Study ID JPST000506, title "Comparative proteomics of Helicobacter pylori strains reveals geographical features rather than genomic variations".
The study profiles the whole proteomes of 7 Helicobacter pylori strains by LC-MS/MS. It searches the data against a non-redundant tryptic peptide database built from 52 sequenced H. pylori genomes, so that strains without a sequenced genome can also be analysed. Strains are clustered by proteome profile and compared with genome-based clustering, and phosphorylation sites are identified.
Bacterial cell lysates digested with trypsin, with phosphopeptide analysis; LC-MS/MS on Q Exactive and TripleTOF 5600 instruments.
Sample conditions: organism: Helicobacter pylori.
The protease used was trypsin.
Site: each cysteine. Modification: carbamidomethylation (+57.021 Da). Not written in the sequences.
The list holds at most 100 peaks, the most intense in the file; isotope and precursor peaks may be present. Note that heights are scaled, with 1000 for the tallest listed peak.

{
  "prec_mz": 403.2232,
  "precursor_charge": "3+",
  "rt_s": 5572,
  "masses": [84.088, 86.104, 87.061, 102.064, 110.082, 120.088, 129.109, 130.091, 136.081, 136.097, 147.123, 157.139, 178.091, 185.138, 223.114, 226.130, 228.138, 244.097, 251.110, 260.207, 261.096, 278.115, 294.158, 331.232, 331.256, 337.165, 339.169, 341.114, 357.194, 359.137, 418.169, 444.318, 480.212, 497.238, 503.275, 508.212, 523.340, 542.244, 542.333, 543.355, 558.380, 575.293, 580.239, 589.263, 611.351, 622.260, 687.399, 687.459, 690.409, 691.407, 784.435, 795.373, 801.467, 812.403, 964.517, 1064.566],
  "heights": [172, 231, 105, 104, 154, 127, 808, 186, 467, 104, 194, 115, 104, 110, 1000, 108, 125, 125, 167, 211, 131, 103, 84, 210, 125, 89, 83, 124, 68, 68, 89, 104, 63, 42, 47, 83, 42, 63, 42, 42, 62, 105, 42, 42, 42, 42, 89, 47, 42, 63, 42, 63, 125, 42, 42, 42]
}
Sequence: GVSYNENIALK
Confidence in the match: 90%
Modifications: none
Mass error: +19.3 ppm
Matched intensity: 15%
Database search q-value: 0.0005
Precursor neutral mass: 1206.648 Da
Stretches of unproven order: G1-S3, L10-K11
Peak annotations: y1-NH3 (130.091); y2 (260.207); y3 (331.232); y4 (444.318); y5 (558.380); y6 (687.399); y7-NH3 (784.435); y7 (801.467); y8 (964.517)